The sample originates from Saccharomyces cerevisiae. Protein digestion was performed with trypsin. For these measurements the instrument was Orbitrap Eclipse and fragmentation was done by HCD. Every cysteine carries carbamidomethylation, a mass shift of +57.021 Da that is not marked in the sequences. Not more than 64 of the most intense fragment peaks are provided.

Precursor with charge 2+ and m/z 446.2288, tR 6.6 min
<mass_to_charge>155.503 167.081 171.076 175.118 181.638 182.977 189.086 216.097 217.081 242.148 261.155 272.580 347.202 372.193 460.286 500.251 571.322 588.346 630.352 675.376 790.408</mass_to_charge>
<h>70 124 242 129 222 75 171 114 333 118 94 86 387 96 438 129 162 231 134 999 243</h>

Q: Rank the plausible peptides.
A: TDSQLATR
Assignment confidence: 0.99
Also possible: n/a

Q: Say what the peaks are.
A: y6 675.376 | y4 460.286 | y3 347.202 | b2 217.081 | y7 790.408 | y5 588.346 | a2 189.086 | y5-NH3 571.322 | y1 175.118 | internal QL 242.148 | internal SQ 216.097